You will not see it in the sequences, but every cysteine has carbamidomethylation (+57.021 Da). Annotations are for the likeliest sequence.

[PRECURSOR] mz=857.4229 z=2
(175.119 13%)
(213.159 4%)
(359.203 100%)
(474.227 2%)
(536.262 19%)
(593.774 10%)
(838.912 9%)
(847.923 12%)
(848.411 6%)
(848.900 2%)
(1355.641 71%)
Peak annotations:
y1 175.119
b2 213.159
y3 359.203
y4 474.227
y9²⁺ 536.262
y10²⁺ 593.774
prec-H2O²⁺ 848.411
b12 1355.641
Peptide: VLVTDDNPRTEDPSR (strong, 90%)
Modifications: none; Precursor error: -1.0 ppm; Backbone bonds with an ion: 6 of 14; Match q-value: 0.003; Measured neutral mass: 1712.831 Da

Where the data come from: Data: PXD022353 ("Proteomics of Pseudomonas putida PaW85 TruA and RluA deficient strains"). The biological source of the sample is Pseudomonas putida KT2440. Recorded for this sample: strain: PaW85 (KT2440 isogenic); material: whole cells; genotype: wild type; medium: M9 glucose + casamino acids; time: mid-log phase. The sample was digested using trypsin. Run on LTQ Orbitrap XL.